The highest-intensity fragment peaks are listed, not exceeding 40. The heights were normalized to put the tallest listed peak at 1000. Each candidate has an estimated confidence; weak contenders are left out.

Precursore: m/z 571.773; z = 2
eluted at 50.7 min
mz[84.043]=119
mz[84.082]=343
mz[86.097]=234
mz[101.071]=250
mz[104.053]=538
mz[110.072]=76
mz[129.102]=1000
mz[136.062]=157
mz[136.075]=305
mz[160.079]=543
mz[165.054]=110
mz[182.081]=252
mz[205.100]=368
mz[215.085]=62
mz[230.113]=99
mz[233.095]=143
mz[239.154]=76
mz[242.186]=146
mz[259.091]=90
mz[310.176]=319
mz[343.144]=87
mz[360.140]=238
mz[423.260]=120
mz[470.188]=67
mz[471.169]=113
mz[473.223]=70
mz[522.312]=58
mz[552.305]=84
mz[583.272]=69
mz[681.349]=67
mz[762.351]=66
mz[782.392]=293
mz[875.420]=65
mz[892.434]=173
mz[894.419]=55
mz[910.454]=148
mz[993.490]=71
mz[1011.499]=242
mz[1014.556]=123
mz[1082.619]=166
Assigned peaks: 84.04 = immonium E-H2O; 84.08 = immonium K-NH3; 86.10 = immonium L/I; 101.07 = immonium Q; 104.05 = immonium M; 136.08 = immonium Y; 182.08 = y1+; 205.10 = a2+; 215.09 = b2-H2O+; 230.11 = internal TQ; 233.10 = b2+; 242.19 = internal LK; 259.09 = internal EE; 310.18 = y2+; 343.14 = b3-H2O+; 360.14 = internal TEE; 423.26 = y3+; 473.22 = internal TEEL; 552.31 = y4+; 681.35 = y5+; 782.39 = y6+; 892.43 = y7-H2O+; 910.45 = y7+; 993.49 = y8-H2O+; 1011.50 = y8+
Suggested sequence: MTQTEELKY (99%)
Modifications: none; Chemical formula: C49H79N11O18S; Cleavages seen: 8 of 8; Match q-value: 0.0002; Protein's organism: Homo sapiens; Residues the ladder does not order: none

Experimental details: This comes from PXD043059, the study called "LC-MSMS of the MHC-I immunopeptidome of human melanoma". Material from Homo sapiens was analysed. Recorded for this sample: extract: MHC class I immunoprecipitated peptides. Protease: none. Mass spectrometer used: orbitrap.